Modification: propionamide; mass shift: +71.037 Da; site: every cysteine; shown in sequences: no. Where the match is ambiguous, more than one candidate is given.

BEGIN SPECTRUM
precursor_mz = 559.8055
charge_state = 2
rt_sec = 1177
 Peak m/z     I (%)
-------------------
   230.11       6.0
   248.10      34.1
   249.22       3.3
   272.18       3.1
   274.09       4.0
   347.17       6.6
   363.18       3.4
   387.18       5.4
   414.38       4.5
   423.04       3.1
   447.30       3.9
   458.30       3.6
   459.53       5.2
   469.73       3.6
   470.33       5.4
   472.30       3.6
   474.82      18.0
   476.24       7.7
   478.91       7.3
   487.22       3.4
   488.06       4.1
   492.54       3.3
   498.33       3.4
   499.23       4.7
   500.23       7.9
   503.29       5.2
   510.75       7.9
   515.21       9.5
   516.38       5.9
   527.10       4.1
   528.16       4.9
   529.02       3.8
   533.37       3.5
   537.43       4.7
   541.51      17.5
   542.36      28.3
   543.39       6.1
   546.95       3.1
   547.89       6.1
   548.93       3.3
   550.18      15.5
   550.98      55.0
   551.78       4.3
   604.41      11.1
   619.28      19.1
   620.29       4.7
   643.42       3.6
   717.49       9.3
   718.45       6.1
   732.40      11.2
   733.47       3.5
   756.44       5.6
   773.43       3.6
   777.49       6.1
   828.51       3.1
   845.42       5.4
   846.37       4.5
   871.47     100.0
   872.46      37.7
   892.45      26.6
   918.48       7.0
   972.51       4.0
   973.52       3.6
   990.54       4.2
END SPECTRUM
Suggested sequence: SGEQLKLDTK [0.99]
Modified residues: none; Chemical formula: C47H83N13O18; Theoretical neutral mass: 1117.5979 Da; Precursor mass error: -1.3 ppm; Share of listed intensity explained: 48%; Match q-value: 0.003; Observed mass: 1117.596 Da; Residues whose order the peaks leave open: S1-E3
Ion assignments: y2-H2O at 230.11, y2 at 248.10, b3 at 274.09, y3 at 363.18, y4-H2O at 458.30, y4 at 476.24, b5 at 515.21, prec-H2O 2+ at 550.98, y5 at 604.41, b6 at 643.42, y6 at 717.49, b7 at 756.44, y7-NH3 at 828.51, y7 at 845.42, b8 at 871.47, b8 M+1 at 872.46, b9 at 972.51

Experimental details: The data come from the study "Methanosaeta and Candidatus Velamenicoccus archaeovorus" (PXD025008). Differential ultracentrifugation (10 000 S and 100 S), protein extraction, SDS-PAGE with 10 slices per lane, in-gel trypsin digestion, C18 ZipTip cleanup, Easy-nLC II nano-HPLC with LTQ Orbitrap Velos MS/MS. Conditions of this sample: run type: fraction series; organism: Methanosaeta and Candidatus Velamenicoccus archaeovorus (enrichment culture); material: cells; medium: methanogenic medium with limonene as carbon source; fraction: gel slice 10. Digest: trypsin. The instrument in this experiment was LTQ Orbitrap Velos; ions were fragmented by CID. MS2 resolution: low (0.5 m/z tolerance).